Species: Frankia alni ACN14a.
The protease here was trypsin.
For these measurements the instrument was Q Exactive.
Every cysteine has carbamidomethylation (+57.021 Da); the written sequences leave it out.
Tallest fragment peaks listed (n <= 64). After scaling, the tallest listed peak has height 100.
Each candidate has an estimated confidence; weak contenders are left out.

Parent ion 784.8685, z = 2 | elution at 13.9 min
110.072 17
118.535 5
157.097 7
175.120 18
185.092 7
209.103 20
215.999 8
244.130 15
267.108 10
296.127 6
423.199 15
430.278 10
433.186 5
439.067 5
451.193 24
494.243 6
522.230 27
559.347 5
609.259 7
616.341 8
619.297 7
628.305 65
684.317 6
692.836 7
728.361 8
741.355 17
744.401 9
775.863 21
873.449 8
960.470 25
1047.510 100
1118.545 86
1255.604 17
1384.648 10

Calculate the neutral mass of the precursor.
By the relation M = (m/z − 1.00728) × 2, M is 1567.722 Da.

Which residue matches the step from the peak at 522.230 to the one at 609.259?
Difference 87.029, in line with serine (S) (residue mass 87.032).

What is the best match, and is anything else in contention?
SPEHASSEQGEALAR, confident

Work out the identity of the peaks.
1047.510 is y(10), 1118.545 is y(11), 628.305 is y(12)²⁺, 522.230 is b(5), 960.470 is y(9), 451.193 is b(4), 775.863 is p-H2O²⁺, 209.103 is int. HA, 175.120 is y(1), 741.355 is y(14)²⁺, 110.072 is imm H, 1255.604 is y(12), 423.199 is a(4), 267.108 is int. EH, 1384.648 is y(13), 430.278 is y(4), 744.401 is y(7), 873.449 is y(8), 616.341 is y(6), 609.259 is b(6), 619.297 is y(12)-H2O²⁺, 157.097 is a(2), 185.092 is b(2), 692.836 is y(13)²⁺, 684.317 is y(13)-NH3²⁺, 296.127 is b(3)-H2O, 433.186 is b(4)-H2O

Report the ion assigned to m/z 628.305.
Peak at m/z 628.305, assigned y(12)²⁺: the last 12 residues (HASSEQGEALAR), charge 2+.

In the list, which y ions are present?
y1, y4, y6, y7, y8, y9, y10, y11, y12, y13 and y14.